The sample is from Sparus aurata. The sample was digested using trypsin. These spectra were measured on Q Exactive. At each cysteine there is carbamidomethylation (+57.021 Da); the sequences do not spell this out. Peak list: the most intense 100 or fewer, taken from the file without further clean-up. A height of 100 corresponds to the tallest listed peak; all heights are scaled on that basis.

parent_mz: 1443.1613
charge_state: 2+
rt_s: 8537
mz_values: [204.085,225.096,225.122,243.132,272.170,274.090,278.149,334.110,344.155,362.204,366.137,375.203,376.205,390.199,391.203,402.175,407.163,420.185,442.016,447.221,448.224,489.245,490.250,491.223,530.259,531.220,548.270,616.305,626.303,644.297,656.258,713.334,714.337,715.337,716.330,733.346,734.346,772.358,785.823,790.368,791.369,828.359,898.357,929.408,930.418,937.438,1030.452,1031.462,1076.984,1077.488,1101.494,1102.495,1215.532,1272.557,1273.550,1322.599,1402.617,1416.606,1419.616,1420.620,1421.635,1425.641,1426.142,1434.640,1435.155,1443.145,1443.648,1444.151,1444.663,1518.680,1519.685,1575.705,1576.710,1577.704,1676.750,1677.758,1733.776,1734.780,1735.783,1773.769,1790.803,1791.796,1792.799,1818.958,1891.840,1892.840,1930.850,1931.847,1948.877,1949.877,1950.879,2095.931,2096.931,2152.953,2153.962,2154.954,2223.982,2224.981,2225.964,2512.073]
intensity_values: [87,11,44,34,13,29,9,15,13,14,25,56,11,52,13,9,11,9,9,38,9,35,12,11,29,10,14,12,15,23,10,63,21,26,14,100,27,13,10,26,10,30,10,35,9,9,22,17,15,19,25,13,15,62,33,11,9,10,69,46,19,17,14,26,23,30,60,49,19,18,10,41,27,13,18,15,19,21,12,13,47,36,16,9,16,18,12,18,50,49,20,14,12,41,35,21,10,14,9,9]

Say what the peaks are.
- 278.149: y2 +MK
- 375.203: y3 +P
- 489.245: y4 +N
- 626.303: y5 +H
- 713.334: y6 +S
- 828.359: y7 +D
- 929.408: y8 +T
- 1030.452: y9 +T
- 1101.494: y10 +A
- 1215.532: y11 +N
- 1272.557: y12 +G
- 1419.616: y13 +F
- 1518.680: y14 +V
- 1575.705: y15 +G
- 1676.750: y16 +T
- 1733.776: y17 +G
- 1790.803: y18 +G
- 1891.840: y19 +T
- 1948.877: y20 +G
- 2095.931: y21 +F
- 2152.953: y22 +G
- 1076.984: y22(2+)
- 2223.982: y23 +A
- 243.132: b2 +(ac)-SL
- 390.199: b3 +F
- 447.221: b4 +G
- 548.270: b5 +T
- 733.346: b7 +NA
- 790.368: b8 +G
- 937.438: b9 +F
- 1773.769: y18-17
- 1930.850: y20-18
- 1931.847: y20-17
- 225.122: b2-18
- 530.259: b5-18
- 644.297: b6-18
- 715.337: b7-18
- 716.330: b7-17
- 772.358: b8-18
- 362.204: a3
- 1434.640: parent-17(2+)
- 1443.145: parent(2+)
- 225.096: int. SH
- 344.155: int. GTNA
- 420.185: int. FGTN
- 376.205: y3 iso1
- 391.203: b3 iso1
- 448.224: b4 iso1
- 490.250: y4 iso1
- 714.337: y6 iso1
- 734.346: b7 iso1
- 791.369: b8 iso1
- 930.418: y8 iso1
- 1031.462: y9 iso1
- 1077.488: y22(2+) iso1
- 1102.495: y10 iso1
- 1273.550: y12 iso1
- 1420.620: y13 iso1
- 1443.648: parent(2+) iso1
- 1444.151: parent(2+) iso2
- 1444.663: parent(2+) iso3
- 1519.685: y14 iso1
- 1576.710: y15 iso1
- 1577.704: y15 iso2
- 1677.758: y16 iso1
- 1734.780: y17 iso1
- 1735.783: y17 iso2
- 1791.796: y18 iso1
- 1792.799: y18 iso2
- 1892.840: y19 iso1
- 1949.877: y20 iso1
- 1950.879: y20 iso2
- 2096.931: y21 iso1
- 2153.962: y22 iso1
- 2154.954: y22 iso2
- 2224.981: y23 iso1

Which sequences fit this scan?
{"(ac)-SLFGTNAGFGTGGTGVFGNATTDSHNPMK": "99%"}

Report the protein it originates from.
Rae1 protein homolog (RAE1, A0A671TL94), residues 2 to 30.

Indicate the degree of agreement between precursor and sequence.
-0.2 ppm, based on a calculated m/z of 1443.1616.

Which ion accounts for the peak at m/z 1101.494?
m/z 1101.494 is y10: the last 10 residues (ATTDSHNPMK), charge 1+.